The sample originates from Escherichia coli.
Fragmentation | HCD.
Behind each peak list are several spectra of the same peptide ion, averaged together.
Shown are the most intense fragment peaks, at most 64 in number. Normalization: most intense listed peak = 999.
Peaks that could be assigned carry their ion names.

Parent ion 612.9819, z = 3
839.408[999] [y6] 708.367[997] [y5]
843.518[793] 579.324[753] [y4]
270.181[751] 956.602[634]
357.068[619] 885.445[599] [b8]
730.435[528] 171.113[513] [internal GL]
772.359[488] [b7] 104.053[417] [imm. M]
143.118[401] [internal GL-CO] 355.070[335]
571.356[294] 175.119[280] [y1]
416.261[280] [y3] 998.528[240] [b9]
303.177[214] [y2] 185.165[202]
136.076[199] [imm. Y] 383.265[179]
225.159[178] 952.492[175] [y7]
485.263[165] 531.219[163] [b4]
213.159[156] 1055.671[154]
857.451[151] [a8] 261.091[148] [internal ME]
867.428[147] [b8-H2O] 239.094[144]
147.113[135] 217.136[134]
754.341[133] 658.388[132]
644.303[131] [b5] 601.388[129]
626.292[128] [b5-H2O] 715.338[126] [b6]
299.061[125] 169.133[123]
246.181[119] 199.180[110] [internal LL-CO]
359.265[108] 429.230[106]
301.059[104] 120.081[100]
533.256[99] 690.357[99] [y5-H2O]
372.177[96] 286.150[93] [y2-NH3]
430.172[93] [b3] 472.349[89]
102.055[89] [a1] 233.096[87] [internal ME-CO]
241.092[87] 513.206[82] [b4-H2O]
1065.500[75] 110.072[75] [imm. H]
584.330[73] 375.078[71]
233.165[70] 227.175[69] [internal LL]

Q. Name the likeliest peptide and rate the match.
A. {"EYHTIAGLLMEYLQR": "high"}

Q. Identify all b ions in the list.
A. b3, b4, b5, b6, b7, b8 and b9.

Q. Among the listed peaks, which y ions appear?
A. y1, y2, y3, y4, y5, y6 and y7.